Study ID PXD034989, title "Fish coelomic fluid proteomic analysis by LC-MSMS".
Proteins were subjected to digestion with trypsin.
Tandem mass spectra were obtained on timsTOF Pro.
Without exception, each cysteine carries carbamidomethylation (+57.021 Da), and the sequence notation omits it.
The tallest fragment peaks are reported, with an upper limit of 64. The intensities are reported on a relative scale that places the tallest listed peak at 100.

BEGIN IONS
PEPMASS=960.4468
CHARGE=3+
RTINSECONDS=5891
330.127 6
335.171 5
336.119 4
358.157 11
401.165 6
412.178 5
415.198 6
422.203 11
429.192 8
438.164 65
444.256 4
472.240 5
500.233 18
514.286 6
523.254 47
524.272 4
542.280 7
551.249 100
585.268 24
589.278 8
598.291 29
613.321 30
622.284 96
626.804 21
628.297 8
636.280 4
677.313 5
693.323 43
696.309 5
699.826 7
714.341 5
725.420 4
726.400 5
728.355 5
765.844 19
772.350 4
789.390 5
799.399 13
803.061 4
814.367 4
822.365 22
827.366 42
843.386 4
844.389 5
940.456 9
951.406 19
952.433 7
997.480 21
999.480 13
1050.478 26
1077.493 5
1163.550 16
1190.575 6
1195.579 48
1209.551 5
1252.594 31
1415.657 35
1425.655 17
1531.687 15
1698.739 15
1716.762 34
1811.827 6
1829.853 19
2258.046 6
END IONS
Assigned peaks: y3 +GMK 335.171; y4 +S 422.203; y5 +Y 585.268; y7 +NQ 827.366; y8 +I 940.456; y9 +G 997.480; y11 +PT 1195.579; y11++ 598.291; y12 +G 1252.594; y12++ 626.804; y13 +Y 1415.657; y14++ +D 765.844; y15 +W 1716.762; y16 +I 1829.853; y20 2258.046; b3 +[Gln->pyro-Glu]-QYY 438.164; b4 +I 551.249; b5 +A 622.284; b6 +A 693.323; b7 +E 822.365; b8 +E 951.406; b9 +V 1050.478; b10 +I 1163.550; y6-NH3 696.309; y11-H2O++ 589.278; y13-NH3++ 699.826; y15-H2O 1698.739; y16-H2O 1811.827; a4 523.254; AEE internal 330.127; DYG internal 336.119; EEV internal 358.157; AAEE internal 401.165; IWD internal 415.198
Sequence: [Gln->pyro-Glu]-QYYIAAEEVIWDYGPTGINQYSGMK - 0.99
Modified residues: cyclisation to pyroglutamate on the N-terminus
Calculated mass: 2878.3160 Da
Precursor mass error: +0.9 ppm
Backbone bonds with an ion: 18 of 24
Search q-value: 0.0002
Neutral mass: 2878.319 Da
Order taken from the database: Q1-Y3, P15-T16, N19-Q20, G23-K25